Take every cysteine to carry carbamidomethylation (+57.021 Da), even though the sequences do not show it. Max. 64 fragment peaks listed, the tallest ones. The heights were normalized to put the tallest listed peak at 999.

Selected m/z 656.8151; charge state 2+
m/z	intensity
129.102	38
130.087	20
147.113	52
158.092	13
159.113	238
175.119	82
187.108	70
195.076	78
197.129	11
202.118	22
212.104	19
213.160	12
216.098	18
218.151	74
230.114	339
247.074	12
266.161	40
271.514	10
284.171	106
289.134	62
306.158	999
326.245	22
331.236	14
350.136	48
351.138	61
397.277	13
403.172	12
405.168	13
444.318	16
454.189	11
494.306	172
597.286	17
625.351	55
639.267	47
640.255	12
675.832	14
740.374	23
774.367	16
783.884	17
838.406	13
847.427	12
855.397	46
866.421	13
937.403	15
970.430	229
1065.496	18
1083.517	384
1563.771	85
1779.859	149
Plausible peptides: {"TQLDDDMPIHK": "99%"}
Elemental formula: C55H89N15O20S
Calculated monoisotopic mass: 1311.6129 Da
Bonds covered: 8 of 10
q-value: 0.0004
Source protein: Ras-related protein Rab-37 isoform X2 (LOC113504460, A0A7E5WQW9)
Observed mass: 1311.616 Da
Stretches of unproven order: T1-Q2, P8-I9
Annotated peaks:
1083.517	y9+
230.114	b2+
970.430	y8+
494.306	y4+
284.171	y2+
625.351	y5+
147.113	y1+
855.397	y7+
266.161	y2-H2O+
129.102	y1-H2O+
740.374	y6+
202.118	a2+
130.087	y1-NH3+
212.104	b2-H2O+
1065.496	y9-H2O+
597.286	y10-H2O++

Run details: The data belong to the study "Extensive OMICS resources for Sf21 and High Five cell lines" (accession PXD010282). The study's record names Spodoptera frugiperda and Trichoplusia ni. Sample details: strain: High Five; material: cells; extract: tryptic peptides, high pH reversed-phase prefractionated; method: MaxQuant Andromeda peak list, HCD FTMS. Protease: trypsin. Charge deconvolution was applied to those fragments whose charge was readable.